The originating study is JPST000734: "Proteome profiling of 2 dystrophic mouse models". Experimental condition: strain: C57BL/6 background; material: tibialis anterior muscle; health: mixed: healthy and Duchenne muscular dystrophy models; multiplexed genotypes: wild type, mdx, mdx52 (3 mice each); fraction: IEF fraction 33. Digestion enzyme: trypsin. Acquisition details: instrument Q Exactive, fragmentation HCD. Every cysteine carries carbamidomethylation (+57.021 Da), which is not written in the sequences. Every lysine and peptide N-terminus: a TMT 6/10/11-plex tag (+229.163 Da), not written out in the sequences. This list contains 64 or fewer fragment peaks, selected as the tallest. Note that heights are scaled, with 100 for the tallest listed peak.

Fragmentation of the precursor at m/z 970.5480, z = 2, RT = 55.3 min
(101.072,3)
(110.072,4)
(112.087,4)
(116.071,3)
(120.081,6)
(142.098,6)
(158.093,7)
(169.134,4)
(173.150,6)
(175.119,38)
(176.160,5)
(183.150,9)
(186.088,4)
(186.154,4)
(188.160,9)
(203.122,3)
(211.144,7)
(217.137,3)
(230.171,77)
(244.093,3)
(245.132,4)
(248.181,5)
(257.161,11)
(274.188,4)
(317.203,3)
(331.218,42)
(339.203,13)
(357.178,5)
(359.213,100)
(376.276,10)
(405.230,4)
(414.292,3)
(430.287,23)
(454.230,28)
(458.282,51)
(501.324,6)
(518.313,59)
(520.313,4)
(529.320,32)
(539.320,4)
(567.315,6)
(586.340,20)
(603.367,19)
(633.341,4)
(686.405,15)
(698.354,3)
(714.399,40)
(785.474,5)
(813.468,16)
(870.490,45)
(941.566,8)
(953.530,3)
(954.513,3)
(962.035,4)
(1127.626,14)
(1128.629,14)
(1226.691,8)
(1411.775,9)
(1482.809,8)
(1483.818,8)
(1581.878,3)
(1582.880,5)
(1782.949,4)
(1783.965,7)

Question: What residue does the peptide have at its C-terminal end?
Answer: Arginine, written R.

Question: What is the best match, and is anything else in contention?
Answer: EVAGQVGVPLQDLMVR (very strong)

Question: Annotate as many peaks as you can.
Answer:
m/z 175.12: y1
m/z 274.19: y2
m/z 405.23: y3
m/z 518.31: y4
m/z 633.34: y5
m/z 1127.63: y10
m/z 1226.69: y11
m/z 1411.78: y13
m/z 1482.81: y14
m/z 1581.88: y15
m/z 359.21: b1
m/z 458.28: b2
m/z 529.32: b3
m/z 586.34: b4
m/z 714.40: b5
m/z 813.47: b6
m/z 870.49: b7
m/z 158.09: y1-NH3
m/z 257.16: y2-NH3
m/z 953.53: y8-H2O
m/z 954.51: y8-NH3
m/z 331.22: a1
m/z 430.29: a2
m/z 501.32: a3
m/z 686.41: a5
m/z 785.47: a6
m/z 962.04: p-NH3++
m/z 183.15: int(PL-CO)
m/z 186.09: int(GQ)
m/z 211.14: int(PL)
m/z 217.14: int(LM-CO)
m/z 244.09: int(QD)
m/z 245.13: int(LM)
m/z 339.20: int(PLQ)
m/z 357.18: int(LQD)
m/z 454.23: int(PLQD)
m/z 567.32: int(PLQDL)
m/z 698.35: int(PLQDLM)
m/z 101.07: Imm-Q
m/z 112.09: Imm-R-NH3
m/z 230.17: intact tag
m/z 1128.63: y10 M+1
m/z 1483.82: y14 M+1
m/z 1582.88: y15 M+1

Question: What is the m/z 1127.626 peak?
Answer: mz=1127.626; ion=y10; description=the last 10 residues (GVPLQDLMVR), charge 1+

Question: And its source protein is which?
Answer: Aspartyl aminopeptidase (Dnpep, Q9Z2W0), residues 391 to 406; number of other genes with the same peptide: 1.